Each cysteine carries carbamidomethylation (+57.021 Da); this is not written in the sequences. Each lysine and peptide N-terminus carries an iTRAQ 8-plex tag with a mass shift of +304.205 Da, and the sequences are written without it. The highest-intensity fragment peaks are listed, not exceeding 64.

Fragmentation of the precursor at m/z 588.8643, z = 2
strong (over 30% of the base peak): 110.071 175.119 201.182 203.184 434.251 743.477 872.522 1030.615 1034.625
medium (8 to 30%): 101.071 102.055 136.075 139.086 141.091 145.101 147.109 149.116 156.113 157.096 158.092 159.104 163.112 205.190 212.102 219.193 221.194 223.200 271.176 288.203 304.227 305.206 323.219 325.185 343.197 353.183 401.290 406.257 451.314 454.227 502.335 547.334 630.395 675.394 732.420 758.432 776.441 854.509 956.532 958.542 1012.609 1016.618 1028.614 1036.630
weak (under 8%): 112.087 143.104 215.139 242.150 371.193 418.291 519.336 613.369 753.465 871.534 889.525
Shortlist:
- ELQTILR (80%)
- ELQTIIR (20%)
The I/L forms fit the peaks equally well.
Observed mass: 1175.714 Da
Annotation, assuming the first: y1 175.119, y2 288.203, y3 401.290, y4 502.335, y5 630.395, y6 743.477, b1 434.251, b2 547.334, b3 675.394, b4 776.441, b5 889.525, y1-17 158.092, y2-17 271.176, y5-17 613.369, b4-18 758.432, b5-18 871.534, a1 406.257, a2 519.336, internal LQT-18 325.185, internal LQT 343.197, Imm-Q 101.071, Imm-E 102.055, Imm-R-17 112.087

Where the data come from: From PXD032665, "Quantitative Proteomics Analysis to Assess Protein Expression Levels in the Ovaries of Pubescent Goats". The specimen is from Capra hircus. Recorded for this sample: strain: Anhui white goat; material: ovary; itraq mix: prepubertal and pubertal ovaries. The sample was digested using trypsin. The measurements were made on Q Exactive HF.